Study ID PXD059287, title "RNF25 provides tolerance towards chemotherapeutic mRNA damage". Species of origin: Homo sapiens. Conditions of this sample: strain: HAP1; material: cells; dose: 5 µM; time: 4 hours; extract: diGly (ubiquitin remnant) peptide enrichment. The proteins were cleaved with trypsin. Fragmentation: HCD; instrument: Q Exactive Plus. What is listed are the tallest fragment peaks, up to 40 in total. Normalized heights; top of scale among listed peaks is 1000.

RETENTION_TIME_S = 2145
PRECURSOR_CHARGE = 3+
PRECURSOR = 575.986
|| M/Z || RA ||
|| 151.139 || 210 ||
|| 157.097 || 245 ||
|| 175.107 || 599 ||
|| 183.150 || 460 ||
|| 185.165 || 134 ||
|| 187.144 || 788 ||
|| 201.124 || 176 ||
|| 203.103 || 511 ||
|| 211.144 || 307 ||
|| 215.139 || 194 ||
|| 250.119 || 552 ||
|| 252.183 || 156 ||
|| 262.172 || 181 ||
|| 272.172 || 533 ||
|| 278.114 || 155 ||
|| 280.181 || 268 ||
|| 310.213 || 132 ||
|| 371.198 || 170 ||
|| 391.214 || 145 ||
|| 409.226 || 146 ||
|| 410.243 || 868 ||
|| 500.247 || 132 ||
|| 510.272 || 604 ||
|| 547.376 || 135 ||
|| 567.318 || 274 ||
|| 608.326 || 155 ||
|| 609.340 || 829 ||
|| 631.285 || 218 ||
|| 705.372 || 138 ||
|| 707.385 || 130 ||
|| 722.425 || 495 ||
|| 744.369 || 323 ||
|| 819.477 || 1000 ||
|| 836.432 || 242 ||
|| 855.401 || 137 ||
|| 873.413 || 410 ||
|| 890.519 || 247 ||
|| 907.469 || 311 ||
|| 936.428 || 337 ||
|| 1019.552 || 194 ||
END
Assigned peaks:
151.139 y1
280.181 y2
409.226 y3
510.272 y4
609.340 y5
722.425 y6
819.477 y7
410.243 y7(2+)
890.519 y8
1019.552 y9
203.103 b2
608.326 b6
707.385 b7
836.432 b8
907.469 b9
262.172 y2-18
391.214 y3-18
175.107 a2
183.150 PL-28 internal
201.124 TV internal
211.144 PL internal
310.213 PLV internal
Candidate: TTGDK[+4.0251]TVEAPLVTEEK[+4.0251] - high
Mods: a SILAC label on K5 and a SILAC label on K16
Elemental formula: C73H116[2H]8N18O29
Calculated monoisotopic mass: 1724.9284 Da
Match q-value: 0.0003
Source protein: Msx2-interacting protein (SPEN, Q96T58)
Protein positions: 1657-1672
Organism: Homo sapiens